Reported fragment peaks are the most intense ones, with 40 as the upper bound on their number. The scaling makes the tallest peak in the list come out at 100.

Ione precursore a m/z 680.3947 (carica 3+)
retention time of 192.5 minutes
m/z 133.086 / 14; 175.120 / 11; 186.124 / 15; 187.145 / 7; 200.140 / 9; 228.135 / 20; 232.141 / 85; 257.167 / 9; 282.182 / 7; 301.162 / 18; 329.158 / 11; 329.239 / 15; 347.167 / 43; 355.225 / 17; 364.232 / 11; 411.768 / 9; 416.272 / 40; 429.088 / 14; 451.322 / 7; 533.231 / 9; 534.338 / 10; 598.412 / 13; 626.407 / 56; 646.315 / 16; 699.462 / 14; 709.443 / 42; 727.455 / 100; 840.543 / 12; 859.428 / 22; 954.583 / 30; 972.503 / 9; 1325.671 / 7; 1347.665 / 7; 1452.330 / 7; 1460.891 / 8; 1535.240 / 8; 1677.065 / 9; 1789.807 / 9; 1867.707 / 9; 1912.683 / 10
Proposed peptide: [Acetyl]-K[TMT6plex]DVLINLEMQNVPVR (90%)
Modifications: acetylation on the N-terminus and a TMT 6/10/11-plex tag on K1; Chemical formula: C87[13C]4H156N23[15N]O26S; Error: +8.6 ppm; Intensity explained: 37%; Cleavages seen: 6 of 14; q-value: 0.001; Taxon: Cyprinodon variegatus; Measured neutral mass: 2038.162 Da; Residues whose order the peaks leave open: K1-L4, E8-V12, P13-V14
Assigned peaks:
175.12: y1
186.12: y3++
972.50: y8
727.46: b4
364.23: b4++
840.54: b5
954.58: b6
534.34: b7++
709.44: b4-H2O
355.23: b4-H2O++
411.77: b5-H2O++
699.46: a4

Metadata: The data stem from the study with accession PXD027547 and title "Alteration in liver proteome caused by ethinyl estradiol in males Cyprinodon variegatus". Organism(s): Cyprinodon variegatus. Digestion: trypsin. The spectra were recorded on LTQ Orbitrap Elite.